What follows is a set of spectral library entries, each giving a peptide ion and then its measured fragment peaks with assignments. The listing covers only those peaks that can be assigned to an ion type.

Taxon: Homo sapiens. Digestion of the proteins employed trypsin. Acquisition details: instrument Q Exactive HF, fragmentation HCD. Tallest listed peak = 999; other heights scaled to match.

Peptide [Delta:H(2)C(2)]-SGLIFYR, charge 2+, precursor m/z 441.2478
120.081 157 imm F
136.076 122 imm Y
143.082 431 a2
158.093 56 y1-NH3
171.077 999 b2
175.119 301 y1
199.181 61 int LI-CO
227.175 43 int LI
233.164 40 int IF-CO
256.166 132 a3
261.160 41 int IF
283.145 75 int FY-CO
284.161 212 b3
311.138 52 int FY
321.156 145 y2-NH3
338.182 143 y2
468.224 91 y3-NH3
485.251 730 y3
581.311 40 y4-NH3
598.336 999 y4
711.420 281 y5
768.443 43 y6
How sure: 85%